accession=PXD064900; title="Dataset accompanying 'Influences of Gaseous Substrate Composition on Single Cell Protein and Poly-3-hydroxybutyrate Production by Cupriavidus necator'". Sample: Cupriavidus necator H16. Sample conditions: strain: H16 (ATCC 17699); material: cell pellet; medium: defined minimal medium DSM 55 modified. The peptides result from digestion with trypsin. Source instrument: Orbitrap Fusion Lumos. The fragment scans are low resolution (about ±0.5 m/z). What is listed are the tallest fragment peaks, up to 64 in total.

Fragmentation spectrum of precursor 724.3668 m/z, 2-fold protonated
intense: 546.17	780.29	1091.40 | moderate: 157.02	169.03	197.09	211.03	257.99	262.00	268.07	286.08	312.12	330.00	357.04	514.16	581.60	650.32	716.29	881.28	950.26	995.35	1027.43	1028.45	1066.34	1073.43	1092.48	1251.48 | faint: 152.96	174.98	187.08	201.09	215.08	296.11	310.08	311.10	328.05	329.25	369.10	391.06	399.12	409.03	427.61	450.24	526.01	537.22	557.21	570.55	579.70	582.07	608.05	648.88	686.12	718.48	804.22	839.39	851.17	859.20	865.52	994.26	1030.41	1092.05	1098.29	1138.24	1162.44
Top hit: VGEAPITPDFVM[Oxidation]R
Probability: 99%
Modifications: oxidation on M12
Molecular formula: C64H102N16O20S
Precursor error: +0.9 ppm
Intensity explained: 41%
Source protein: Phosphoglucosamine mutase (glmM, Q0K8Y7)
Species: Cupriavidus necator
Neutral mass: 1446.719 Da
Ion assignments: 780.29 is y6, 546.17 is y9++, 1091.40 is y9, 1027.43 is b10, 268.07 is b3-H2O, 257.99 is a3, 357.04 is b4, 157.02 is b2, 286.08 is b3, 881.28 is y7, 1028.45 is b10 13C, 650.32 is b7-H2O, 1162.44 is y10, 174.98 is y1